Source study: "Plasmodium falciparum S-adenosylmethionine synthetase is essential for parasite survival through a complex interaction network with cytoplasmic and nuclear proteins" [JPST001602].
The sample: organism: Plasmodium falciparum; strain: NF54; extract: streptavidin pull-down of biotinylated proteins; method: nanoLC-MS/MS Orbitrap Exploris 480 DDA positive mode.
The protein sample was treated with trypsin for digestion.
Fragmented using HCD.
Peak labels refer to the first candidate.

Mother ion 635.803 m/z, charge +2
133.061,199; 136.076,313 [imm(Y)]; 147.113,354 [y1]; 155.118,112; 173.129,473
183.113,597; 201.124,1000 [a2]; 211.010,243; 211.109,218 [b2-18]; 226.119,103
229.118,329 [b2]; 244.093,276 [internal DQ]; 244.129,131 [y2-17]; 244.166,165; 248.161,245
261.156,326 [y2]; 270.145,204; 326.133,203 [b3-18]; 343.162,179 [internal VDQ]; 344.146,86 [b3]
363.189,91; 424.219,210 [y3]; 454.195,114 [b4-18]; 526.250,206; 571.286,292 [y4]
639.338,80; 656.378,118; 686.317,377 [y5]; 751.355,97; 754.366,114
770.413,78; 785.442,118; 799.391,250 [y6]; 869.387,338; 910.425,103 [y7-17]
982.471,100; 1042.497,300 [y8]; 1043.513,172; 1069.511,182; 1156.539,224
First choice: EVDQLDFYNK
Chance of being right: 99%
PTMs: none
Theoretical neutral mass: 1269.5877 Da
Share of listed intensity explained: 54%
Bond coverage: 8 of 9
Neutral mass: 1269.591 Da
Order not fixed by the main ion series: E1-V2